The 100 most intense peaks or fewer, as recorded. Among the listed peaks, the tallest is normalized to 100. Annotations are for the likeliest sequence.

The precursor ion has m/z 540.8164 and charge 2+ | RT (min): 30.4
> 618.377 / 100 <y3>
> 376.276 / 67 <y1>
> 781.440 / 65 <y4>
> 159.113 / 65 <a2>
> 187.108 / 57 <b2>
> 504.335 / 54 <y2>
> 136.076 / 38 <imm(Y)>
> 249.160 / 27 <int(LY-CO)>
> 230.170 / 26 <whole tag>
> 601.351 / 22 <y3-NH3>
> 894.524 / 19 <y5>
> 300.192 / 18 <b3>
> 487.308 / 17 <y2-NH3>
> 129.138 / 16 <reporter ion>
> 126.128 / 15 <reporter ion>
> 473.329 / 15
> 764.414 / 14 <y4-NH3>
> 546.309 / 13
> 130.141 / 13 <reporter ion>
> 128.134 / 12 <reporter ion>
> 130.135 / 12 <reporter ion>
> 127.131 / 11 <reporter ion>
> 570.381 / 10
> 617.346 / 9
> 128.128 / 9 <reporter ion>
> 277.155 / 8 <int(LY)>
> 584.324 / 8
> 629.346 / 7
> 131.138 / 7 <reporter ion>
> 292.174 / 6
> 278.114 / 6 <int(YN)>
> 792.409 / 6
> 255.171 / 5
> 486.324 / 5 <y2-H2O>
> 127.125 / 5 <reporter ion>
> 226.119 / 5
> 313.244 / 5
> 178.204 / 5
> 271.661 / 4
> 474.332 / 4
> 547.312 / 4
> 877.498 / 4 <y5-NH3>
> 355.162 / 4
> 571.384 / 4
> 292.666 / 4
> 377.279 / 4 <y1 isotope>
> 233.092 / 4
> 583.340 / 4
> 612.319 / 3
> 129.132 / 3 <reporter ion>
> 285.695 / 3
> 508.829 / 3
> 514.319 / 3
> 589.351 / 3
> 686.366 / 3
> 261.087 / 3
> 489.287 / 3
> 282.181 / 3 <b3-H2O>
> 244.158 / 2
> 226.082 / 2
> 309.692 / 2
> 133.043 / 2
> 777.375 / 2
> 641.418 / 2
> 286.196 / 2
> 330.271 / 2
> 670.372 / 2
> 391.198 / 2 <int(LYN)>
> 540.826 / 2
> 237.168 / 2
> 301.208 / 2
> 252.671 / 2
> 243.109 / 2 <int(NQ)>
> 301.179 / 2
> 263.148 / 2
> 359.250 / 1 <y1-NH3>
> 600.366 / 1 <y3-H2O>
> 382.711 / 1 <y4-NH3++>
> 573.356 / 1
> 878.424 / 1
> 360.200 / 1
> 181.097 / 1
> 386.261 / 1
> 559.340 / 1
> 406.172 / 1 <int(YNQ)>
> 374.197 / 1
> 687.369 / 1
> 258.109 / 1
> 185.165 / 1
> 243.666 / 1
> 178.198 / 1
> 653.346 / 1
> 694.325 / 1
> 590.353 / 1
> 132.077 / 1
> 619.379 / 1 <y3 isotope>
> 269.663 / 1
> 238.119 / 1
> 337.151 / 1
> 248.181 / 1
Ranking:
1. SVLYNQK[TMT6plex] 98%
Modifications: a TMT 6/10/11-plex tag on K7 | Molecular formula: C46[13C]4H82N11[15N]O14 | Calculated mass: 1079.6178 Da | Backbone bonds with an ion: 5 of 6 | From protein: UDP-glucuronosyltransferase 2A3 (Ugt2a3, Q8BWQ1) | Precursor neutral mass: 1079.618 Da | Residues whose order the peaks leave open: S1-V2

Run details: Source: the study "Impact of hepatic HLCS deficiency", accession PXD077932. Origin (species): Mus musculus. The sample: run type: fraction series; material: liver; genotype: Hlcs floxed; time: 24 h fasted; tmt mix: eGFP-injected control and iCre-injected Hlcs liver knockout; fraction: 18. The proteins had been digested by trypsin. Spectra were recorded on Orbitrap Fusion Lumos using HCD fragmentation.